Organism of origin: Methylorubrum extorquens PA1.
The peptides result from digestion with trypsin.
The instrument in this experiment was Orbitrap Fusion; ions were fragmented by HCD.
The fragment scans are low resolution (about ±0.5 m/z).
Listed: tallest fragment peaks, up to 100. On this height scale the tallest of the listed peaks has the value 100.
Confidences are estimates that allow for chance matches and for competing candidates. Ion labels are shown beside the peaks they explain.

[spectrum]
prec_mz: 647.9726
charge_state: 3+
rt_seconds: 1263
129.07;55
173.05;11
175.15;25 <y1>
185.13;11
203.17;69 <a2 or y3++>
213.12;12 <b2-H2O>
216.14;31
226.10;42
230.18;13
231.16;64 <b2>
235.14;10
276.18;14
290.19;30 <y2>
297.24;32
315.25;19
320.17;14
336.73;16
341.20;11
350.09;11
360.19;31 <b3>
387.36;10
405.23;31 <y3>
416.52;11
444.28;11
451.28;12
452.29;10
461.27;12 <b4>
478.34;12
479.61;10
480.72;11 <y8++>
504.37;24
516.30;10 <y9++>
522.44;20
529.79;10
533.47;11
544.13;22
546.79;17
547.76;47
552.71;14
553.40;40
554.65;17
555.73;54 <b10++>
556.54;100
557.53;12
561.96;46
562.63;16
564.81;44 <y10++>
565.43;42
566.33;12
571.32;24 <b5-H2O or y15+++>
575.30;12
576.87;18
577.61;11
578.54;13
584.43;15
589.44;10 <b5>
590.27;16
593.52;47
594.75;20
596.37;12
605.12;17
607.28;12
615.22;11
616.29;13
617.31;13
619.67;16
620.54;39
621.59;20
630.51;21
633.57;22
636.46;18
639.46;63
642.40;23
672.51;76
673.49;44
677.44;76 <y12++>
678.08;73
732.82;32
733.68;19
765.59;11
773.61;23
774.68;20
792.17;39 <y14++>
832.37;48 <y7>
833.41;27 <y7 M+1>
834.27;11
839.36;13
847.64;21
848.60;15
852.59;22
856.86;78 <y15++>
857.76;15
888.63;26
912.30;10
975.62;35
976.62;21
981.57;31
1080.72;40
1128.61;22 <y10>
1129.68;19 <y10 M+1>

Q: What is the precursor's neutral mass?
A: 1940.896 Da, i.e. (m/z − 1.00728) × 3.

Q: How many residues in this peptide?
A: It contains 17 residues.

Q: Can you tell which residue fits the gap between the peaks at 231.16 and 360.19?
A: The separation is 129.03, consistent with glutamate (E) at residue mass 129.04.

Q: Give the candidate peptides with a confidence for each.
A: TEETQPQPAKPVC(cam)ADDR [0.99]

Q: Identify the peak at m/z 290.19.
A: m/z 290.19 is due to y2, that is, the last 2 residues (DR), charge 1+.

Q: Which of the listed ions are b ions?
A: b2, b3, b4, b5 and b10.

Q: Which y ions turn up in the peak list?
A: y1, y2, y3, y7, y8, y9, y10, y12, y14 and y15.

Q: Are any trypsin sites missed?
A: Missed sites: 0.